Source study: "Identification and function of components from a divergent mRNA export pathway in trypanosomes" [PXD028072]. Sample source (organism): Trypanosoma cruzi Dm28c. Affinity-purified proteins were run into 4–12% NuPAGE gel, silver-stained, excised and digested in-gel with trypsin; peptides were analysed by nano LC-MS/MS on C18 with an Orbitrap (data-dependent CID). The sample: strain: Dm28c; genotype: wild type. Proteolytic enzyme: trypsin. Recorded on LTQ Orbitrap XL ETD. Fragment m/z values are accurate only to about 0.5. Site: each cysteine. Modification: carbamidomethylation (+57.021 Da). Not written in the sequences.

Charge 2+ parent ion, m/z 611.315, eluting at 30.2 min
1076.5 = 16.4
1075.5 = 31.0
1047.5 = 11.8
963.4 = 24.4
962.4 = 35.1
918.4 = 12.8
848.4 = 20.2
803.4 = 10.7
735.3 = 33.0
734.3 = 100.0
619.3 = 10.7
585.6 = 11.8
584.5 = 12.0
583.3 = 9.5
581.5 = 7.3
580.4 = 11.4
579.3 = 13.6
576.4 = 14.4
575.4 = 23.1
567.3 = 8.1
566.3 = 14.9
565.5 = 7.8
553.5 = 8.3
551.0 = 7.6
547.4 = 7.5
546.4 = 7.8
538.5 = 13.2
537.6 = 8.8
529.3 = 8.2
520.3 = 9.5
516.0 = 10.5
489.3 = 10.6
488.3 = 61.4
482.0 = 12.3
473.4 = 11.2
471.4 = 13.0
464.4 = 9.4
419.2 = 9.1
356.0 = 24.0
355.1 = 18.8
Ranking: {"FRDTVDNNLK": "high"}
Theoretical neutral mass: 1220.6149 Da
Bond coverage: 8 of 9
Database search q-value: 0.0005
Protein match: Mitochondrial processing peptidase alpha subunit (TCDM_06891, V5BB16)
Residues: 231-240
Precursor neutral mass: 1220.615 Da
Order not fixed by the main ion series: F1-R2
Peak labels: 488.3 y4, 803.4 y7, 918.4 y8, 419.2 b3, 520.3 b4, 619.3 b5, 734.3 b6, 848.4 b7, 962.4 b8, 1075.5 b9, 1047.5 a9, 489.3 y4 isotope, 735.3 b6 isotope, 963.4 b8 isotope, 1076.5 b9 isotope